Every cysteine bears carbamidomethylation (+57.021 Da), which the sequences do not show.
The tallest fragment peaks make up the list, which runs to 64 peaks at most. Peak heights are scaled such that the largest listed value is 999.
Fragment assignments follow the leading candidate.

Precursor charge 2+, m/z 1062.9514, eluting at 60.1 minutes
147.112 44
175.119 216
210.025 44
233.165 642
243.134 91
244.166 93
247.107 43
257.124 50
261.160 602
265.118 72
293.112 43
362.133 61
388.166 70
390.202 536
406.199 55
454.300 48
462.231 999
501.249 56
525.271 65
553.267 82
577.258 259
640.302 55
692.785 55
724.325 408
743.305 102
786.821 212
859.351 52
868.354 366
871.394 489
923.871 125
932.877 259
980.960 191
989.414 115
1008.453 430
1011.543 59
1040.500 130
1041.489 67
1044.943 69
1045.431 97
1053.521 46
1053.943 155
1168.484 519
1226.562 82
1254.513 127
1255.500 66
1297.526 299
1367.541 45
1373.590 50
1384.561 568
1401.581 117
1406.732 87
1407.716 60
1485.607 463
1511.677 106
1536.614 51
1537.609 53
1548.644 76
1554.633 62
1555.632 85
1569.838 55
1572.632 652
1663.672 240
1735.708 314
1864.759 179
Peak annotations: y1 +R 175.119, y4 +GTE 462.231, y5 +N(+0.98) 577.258, y6 +F 724.325, y7 +F 871.394, y8 +H 1008.453, y9 +C 1168.484, y10 +E 1297.526, y11 +S 1384.561, y11²⁺ 692.785, y12 +T 1485.607, y12²⁺ 743.305, y13 +S 1572.632, y13²⁺ 786.821, y14 +Y 1735.708, y14²⁺ 868.354, y15 +E 1864.759, y15²⁺ 932.877, y16²⁺ +L 989.414, b2 +FL 261.160, b3 +E 390.202, b4 +Y 553.267, b5 +S 640.302, b10 1254.513, b11 +F 1401.581, b12 +F 1548.644, b13 +N(+0.98) 1663.672, y11-NH3 1367.541, y13-H2O 1554.633, y14-H2O²⁺ 859.351, y15-H2O²⁺ 923.871, a2 233.165, a4 525.271, a11 1373.590, precursor-H2O²⁺ 1053.943, internal LE 243.134, internal EY-CO 265.118, internal EY 293.112, internal LEY 406.199, y13-H2O iso1 1555.632
Matches: {"FLEYSTSECHFFN(+0.98)GTER": 0.99}
Formula: C94H129N23O32S | Bond coverage: 14 of 16 | Measured neutral mass: 2123.888 Da | Residues whose order the peaks leave open: G14-E16

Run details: The sample under study is from Homo sapiens. Experimental condition: material: lung tissue; clinical group: lung adenocarcinoma tumor; method: nanoLC-MS/MS, Q Exactive Plus, data-dependent, label-free. The fragments were produced by HCD.